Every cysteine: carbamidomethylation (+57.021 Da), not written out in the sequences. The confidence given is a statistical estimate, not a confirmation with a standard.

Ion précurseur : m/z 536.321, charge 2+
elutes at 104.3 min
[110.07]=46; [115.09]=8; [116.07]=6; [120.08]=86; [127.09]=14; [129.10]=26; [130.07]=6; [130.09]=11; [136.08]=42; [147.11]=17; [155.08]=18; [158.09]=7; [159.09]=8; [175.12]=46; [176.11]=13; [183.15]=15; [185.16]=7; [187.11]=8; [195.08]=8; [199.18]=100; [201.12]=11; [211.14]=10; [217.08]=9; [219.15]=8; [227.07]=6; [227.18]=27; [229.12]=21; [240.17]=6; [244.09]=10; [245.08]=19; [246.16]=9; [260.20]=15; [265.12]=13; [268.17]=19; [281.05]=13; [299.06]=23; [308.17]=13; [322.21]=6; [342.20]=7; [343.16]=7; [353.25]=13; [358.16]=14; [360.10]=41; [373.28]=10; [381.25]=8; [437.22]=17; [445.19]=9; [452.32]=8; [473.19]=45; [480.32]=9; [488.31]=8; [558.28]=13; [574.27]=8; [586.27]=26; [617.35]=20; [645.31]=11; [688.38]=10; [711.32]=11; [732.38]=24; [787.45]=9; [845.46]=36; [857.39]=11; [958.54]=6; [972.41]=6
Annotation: {"y(1) +K": 147.11, "y(2) +I": 260.20, "y(3) +L": 373.28, "y(4) +D": 488.31, "y(5) +E": 617.35, "y(6) +D": 732.38, "y(7) +L": 845.46, "y(8) +L": 958.54, "b(2) +LL": 227.18, "y(1)-18": 129.10, "y(1)-17": 130.09, "a(2)": 199.18, "internal LLD": 342.20, "internal LDE": 358.16, "internal DED": 360.10, "internal LDED": 473.19}
Sequences that fit:
1) LLLDEDLIK: high
Modifications: none
Elemental formula: C49H86N10O16
Calculated monoisotopic mass: 1070.6223 Da
Cleavages seen: 8 of 8
Source protein: Outer dynein arm-docking complex subunit 4 (Odad4, Q9D4B2)
Position in protein: 202-210
Taxon: Mus musculus
Stretches of unproven order: none

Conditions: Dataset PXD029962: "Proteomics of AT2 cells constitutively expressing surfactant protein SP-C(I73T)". The sample under study is from Mus musculus. AT2 cells isolated, proteins extracted by MPLEx, reduced, alkylated, trypsin digested, C18 desalted; nanoLC (70 cm C18) on Q Exactive HF-X, data-dependent HCD, label-free. The sample: strain: C57BL/6J; material: isolated lung alveolar type 2 cells; genotype: wild type (WT/CreERT). The protease used was trypsin. Peptide fragmentation: HCD.